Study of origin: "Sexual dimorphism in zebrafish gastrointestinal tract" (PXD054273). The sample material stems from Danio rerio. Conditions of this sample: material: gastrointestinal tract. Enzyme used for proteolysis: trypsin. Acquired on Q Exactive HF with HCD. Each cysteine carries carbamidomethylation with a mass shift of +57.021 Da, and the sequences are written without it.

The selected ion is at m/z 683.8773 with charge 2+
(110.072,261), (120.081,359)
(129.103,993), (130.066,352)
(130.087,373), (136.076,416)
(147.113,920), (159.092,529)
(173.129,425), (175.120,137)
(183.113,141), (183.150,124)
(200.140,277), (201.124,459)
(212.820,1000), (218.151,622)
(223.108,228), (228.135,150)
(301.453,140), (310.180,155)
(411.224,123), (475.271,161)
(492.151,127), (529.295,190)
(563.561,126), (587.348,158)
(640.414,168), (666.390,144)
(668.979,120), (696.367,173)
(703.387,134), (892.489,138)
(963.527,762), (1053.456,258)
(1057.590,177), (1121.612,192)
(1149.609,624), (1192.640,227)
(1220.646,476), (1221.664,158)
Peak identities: y(1) = 147.113 | y(2) = 218.151 | y(4) = 475.271 | y(9) = 1057.590 | y(9)(2+) = 529.295 | b(3) = 310.180 | b(4) = 411.224 | b(6) = 696.367 | b(8) = 892.489 | b(9) = 963.527 | b(10) = 1149.609 | b(11) = 1220.646 | y(1)-H2O = 129.103 | y(1)-NH3 = 130.087 | y(2)-H2O = 200.140 | y(2)-NH3 = 201.124 | a(2) = 183.113 | a(10) = 1121.612 | imm W = 159.092
Proposed peptides:
1. (pyro)-QVVTERPVAWAK: 0.99
Modified residues: cyclisation to pyroglutamate on the N-terminus; Theoretical neutral mass: 1365.7405 Da; Precursor mass error: -0.3 ppm; Source protein: Galactocerebrosidase (galc, Q5SNX7)